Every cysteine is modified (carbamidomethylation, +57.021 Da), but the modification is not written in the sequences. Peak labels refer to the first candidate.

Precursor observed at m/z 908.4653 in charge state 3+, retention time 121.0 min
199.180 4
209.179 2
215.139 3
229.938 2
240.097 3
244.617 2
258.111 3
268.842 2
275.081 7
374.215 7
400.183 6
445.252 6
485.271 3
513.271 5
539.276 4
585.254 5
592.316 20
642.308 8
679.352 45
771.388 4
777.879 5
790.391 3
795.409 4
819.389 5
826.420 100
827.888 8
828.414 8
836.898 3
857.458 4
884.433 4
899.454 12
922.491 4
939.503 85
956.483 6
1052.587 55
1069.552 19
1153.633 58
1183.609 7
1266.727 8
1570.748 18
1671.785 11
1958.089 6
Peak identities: [(374.215, "y3 +QAR"), (445.252, "y4 +A"), (592.316, "y5 +F"), (679.352, "y6 +S"), (826.420, "y7 +F"), (939.503, "y8 +L"), (1052.587, "y9 +L"), (1153.633, "y10 +T"), (1266.727, "y11 +L"), (400.183, "b4"), (513.271, "b5 +L"), (642.308, "b6 +E"), (899.454, "b8 +KE"), (1069.552, "b10 +GI"), (1183.609, "b11 +N"), (1570.748, "b14 +CNL"), (1671.785, "b15 +T"), (827.888, "b15-NH3^2"), (884.433, "b16-NH3^2"), (485.271, "a5"), (215.139, "int. LT"), (240.097, "int. EQ-H2O"), (258.111, "int. EQ"), (275.081, "int. NC")]
Call: AAEQLEKEGINCNLTLLFSFAQAR (99%)
Modifications: only the fixed ones
Chemical formula: C119H191N33O38S
Calculated mass: 2722.3749 Da
Intensity explained: 87%
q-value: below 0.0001
Order not fixed by the main ion series: A1-Q4, K7-E8, G9-I10, C12-N13, Q22-R24

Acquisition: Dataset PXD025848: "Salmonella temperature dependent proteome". Taxonomy: Salmonella enterica subsp. enterica serovar Typhimurium str. 14028S. Experimental condition: strain: 14028s (NCTC 12023); genotype: wild type; material: whole cell lysate; treatment: growth temperature 20 °C; medium: LB medium. Digestion: trypsin. Tandem mass spectra were obtained on Q Exactive.